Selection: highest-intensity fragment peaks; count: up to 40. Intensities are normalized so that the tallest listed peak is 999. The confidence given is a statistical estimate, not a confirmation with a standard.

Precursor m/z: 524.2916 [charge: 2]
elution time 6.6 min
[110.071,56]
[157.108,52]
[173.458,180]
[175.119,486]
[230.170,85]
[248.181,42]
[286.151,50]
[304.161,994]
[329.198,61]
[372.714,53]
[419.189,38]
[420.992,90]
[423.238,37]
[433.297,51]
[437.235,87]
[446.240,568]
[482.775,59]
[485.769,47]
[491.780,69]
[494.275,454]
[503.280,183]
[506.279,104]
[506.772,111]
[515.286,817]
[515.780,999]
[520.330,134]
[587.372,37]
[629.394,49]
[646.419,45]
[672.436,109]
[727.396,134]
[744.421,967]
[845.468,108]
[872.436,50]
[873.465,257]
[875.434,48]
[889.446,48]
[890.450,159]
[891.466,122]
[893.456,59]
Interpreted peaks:
- 175.12: y1
- 304.16: y2
- 419.19: y3
- 629.39: b4
- 744.42: b5
- 372.71: b5++
- 873.47: b6
- 437.24: b6++
- 157.11: y1-H2O
- 286.15: y2-H2O
- 727.40: b5-NH3
- 845.47: a6
- 515.29: precursor-H2O++
- 515.78: precursor-NH3++
- 230.17: cleaved tag
First choice: (tmt)-SVGRDER (confidence 70%); alternatively another sequence or form (confidence 30%)
Measured neutral mass: 1046.569 Da

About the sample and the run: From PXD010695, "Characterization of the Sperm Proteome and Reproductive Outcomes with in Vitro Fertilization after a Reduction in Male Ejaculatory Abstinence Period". The biological material was derived from Homo sapiens. The sample: material: sperm from semen; clinical group: normal. Protease for the digest: trypsin. Spectra were acquired by HCD fragmentation; the instrument was Orbitrap Fusion.